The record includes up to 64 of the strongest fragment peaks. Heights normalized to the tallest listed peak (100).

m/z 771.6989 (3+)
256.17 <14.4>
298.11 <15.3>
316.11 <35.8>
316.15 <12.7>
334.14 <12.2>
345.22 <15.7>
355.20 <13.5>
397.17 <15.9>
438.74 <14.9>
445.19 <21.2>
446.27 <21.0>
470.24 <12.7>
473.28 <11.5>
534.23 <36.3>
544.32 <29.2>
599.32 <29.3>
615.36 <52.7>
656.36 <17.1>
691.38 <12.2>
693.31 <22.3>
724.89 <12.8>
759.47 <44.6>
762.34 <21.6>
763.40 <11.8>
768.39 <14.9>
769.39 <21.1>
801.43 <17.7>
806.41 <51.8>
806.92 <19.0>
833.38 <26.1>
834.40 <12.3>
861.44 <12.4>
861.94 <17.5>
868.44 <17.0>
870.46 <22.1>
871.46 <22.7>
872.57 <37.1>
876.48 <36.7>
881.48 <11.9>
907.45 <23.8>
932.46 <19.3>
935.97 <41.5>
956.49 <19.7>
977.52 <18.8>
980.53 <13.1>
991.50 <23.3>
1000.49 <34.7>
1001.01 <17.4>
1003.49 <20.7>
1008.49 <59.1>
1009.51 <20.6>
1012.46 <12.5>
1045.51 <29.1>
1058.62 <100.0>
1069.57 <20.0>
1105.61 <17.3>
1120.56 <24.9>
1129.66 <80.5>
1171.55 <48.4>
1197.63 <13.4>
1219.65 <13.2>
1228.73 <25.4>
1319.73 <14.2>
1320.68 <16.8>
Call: GFEVLYM[+15.9949]TDPVDEWAAQGLR
How sure: good, 90%
Mods: oxidation on M7
Theoretical neutral mass: 2312.0783 Da
Precursor mass error: -1.5 ppm
Matched intensity: 11%
Observed mass: 2312.075 Da
What each peak is:
y6 615.36
y5 544.32
y9 1045.51
y7 801.43
y3 345.22
b3 334.14
y4 473.28
Likely co-fragmented peptide: EGEVAGEISLLTGLR [z=2] - b3 316.11, y4 446.27, y7 759.47, y10 1058.62, y11 1129.66, y12 1228.73

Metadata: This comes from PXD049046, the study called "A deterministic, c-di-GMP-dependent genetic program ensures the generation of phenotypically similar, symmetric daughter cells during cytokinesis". Origin (species): Myxococcus xanthus. The sample: material: cells; treatment: biotin 100 µM and cephalexin 35 µg/ml; time: 4 h; medium: 1% CTT liquid medium; extract: streptavidin enrichment of biotinylated proteins, on-bead tryptic digest. The protease here was trypsin. Fragmentation: HCD; instrument: Orbitrap Exploris 480.